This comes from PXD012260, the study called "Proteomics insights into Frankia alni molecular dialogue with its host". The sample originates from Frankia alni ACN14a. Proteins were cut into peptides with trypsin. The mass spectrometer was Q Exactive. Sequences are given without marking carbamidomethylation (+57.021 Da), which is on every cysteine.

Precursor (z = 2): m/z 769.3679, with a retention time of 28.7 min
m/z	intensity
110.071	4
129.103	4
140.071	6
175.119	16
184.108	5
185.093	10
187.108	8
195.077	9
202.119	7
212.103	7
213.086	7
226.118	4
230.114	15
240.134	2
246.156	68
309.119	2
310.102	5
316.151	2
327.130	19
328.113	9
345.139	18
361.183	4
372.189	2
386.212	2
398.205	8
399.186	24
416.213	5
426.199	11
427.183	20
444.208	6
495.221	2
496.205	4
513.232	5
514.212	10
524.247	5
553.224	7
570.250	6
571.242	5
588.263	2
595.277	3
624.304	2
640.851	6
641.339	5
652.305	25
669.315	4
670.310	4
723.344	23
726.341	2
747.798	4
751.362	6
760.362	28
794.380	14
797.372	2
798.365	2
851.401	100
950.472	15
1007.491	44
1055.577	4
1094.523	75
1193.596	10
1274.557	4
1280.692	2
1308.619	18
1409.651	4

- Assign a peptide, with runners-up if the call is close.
  QTDVSGVGAAGAYDAR
Probability: 99%

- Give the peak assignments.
  y1 175.119 | internal VS 187.108 | a2 202.119 | b2-H2O 212.103 | b2-NH3 213.086 | b2 230.114 | y2 246.156 | internal TDV 316.151 | b3-H2O 327.130 | b3-NH3 328.113 | b3 345.139 | y3 361.183 | a4 416.213 | b4-NH3 427.183 | b4 444.208 | b5-H2O 513.232 | b5-NH3 514.212 | y4 524.247 | b6-H2O 570.250 | b6-NH3 571.242 | b6 588.263 | y6 652.305 | b7-H2O 669.315 | b7-NH3 670.310 | y7 723.344 | b8-H2O 726.341 | parent-H2O++ 760.362 | y8 794.380 | b9-H2O 797.372 | b9-NH3 798.365 | y9 851.401 | y10 950.472 | y11 1007.491 | y12 1094.523 | y13 1193.596 | b14-H2O 1274.557 | y14 1308.619

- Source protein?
  Conserved hypothetical alanine-rich protein (FRAAL0034, Q0RUM2), residues 6 to 21.

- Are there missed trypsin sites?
  No site was missed.

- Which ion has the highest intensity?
  The peak at m/z 851.401 is assigned to y9, which represents the last 9 residues (GAAGAYDAR), charge 1+.